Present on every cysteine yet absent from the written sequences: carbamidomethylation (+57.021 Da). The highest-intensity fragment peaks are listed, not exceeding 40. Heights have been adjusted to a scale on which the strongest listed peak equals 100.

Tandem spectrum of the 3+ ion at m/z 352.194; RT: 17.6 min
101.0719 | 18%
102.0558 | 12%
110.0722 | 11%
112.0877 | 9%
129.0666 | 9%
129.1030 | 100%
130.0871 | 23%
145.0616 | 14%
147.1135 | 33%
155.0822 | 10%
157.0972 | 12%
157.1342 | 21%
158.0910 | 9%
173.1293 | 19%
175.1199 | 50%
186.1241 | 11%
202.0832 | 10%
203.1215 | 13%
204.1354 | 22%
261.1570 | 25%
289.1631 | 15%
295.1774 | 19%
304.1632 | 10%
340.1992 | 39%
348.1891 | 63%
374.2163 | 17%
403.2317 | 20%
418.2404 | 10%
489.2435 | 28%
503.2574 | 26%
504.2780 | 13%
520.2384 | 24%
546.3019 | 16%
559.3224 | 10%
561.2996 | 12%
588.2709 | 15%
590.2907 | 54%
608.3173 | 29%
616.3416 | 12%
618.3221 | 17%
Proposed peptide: KGPGPGGGVSGGK
ID confidence: very high
Lower-ranked matches: none close
Modified residues: none
Theoretical neutral mass: 1053.5567 Da
Explained intensity: 45%
Bonds covered: 10 of 12
Taxon: Homo sapiens
Stretches of unproven order: K1-G2, P3-G4
Assigned peaks: {"147.1135": "y1", "204.1354": "y2", "261.1570": "y3", "348.1891": "y4", "504.2780": "y6", "561.2996": "y7", "618.3221": "y8", "186.1241": "b2", "340.1992": "b4", "608.3173": "b8", "129.1030": "y1-H2O", "130.0871": "y1-NH3", "202.0832": "int SGG"}

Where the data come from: The biological material was derived from Homo sapiens. Conditions of this sample: material: cell line; strain: TYKNU. Proteins were proteolysed with trypsin. Peptides were fragmented with HCD.